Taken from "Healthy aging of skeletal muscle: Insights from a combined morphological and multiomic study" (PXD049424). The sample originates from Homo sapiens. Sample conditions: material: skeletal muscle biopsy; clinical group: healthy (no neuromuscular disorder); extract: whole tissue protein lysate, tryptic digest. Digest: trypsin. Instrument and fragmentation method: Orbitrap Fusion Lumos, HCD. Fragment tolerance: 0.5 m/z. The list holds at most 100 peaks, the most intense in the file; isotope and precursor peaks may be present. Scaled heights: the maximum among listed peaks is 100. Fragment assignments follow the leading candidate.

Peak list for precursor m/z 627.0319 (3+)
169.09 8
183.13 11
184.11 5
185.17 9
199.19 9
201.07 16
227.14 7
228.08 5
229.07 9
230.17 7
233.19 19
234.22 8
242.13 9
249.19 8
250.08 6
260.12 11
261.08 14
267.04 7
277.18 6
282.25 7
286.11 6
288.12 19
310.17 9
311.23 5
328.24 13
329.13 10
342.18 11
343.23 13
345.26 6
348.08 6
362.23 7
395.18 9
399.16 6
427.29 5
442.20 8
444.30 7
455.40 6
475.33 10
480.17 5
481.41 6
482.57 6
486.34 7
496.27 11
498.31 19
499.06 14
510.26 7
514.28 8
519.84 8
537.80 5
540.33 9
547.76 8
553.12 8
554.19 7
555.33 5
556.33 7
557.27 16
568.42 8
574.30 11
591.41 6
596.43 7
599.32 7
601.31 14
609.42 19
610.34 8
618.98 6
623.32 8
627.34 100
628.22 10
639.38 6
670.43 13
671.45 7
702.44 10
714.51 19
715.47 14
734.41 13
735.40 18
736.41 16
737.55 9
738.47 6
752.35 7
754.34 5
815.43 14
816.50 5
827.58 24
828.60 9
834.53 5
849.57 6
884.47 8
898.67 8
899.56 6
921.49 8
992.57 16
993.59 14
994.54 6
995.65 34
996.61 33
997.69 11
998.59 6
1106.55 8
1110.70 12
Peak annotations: {"260.12": "y2", "486.34": "y4", "601.31": "y5", "714.51": "y6", "827.58": "y7", "898.67": "y8", "995.65": "y9", "498.31": "y9(2+)", "1110.70": "y10", "229.07": "b2", "328.24": "b3", "556.33": "b5", "670.43": "b6", "884.47": "b8", "310.17": "b3-H2O", "574.30": "b11-H2O(2+)", "201.07": "a2", "671.45": "b6 13C", "828.60": "y7 13C", "899.56": "y8 13C"}
Top hit: EVVLDNVDPAILDLIIK (confident, 99%)
Molecular formula: C86H147N19O27 | Error: +1.3 ppm | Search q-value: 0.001 | Protein: Kelch-like protein 41 (KLHL41, O60662) | Residues: 73-89 | Observed mass: 1878.074 Da